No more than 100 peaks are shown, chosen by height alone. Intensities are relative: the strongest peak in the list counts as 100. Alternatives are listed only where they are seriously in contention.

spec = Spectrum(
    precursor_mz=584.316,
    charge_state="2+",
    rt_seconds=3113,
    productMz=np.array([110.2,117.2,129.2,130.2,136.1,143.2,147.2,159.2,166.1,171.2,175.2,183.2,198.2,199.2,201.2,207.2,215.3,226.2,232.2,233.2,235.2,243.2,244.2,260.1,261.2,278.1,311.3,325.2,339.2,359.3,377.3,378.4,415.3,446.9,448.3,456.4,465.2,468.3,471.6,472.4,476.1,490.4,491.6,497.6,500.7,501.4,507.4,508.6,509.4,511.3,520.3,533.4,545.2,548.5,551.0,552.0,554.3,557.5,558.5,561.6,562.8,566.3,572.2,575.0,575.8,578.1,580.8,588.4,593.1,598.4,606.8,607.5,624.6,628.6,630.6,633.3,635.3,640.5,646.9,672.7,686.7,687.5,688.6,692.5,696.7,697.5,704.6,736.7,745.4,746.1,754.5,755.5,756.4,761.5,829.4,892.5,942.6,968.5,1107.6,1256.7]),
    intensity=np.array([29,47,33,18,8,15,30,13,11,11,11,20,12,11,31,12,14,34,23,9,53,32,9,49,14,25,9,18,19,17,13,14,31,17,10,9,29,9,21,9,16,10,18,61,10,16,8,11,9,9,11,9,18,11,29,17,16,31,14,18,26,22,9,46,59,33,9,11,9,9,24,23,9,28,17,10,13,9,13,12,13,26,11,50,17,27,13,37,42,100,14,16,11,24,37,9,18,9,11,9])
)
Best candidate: (+26)-QALHGYLPSR [medium]
Peak labels: imm H at 110.2 | imm Y at 136.1 | y1+ at 175.2 | a2+ at 198.2 | b2+ at 226.2 | a3+ at 311.3 | b3+ at 339.2 | y3+ at 359.3 | y7++ at 415.3 | a4+ at 448.3 | b9++ at 497.6 | y9++ at 507.4 | b5+ at 533.4 | p-H2O++ at 575.8 | y5+ at 635.3 | y6+ at 692.5 | y7+ at 829.4 | y8+ at 942.6

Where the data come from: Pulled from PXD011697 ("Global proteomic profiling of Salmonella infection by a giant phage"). Proteins were cut into peptides with trypsin. Spectrometer: Orbitrap Fusion Lumos. The fragment scans are low resolution (about ±0.5 m/z).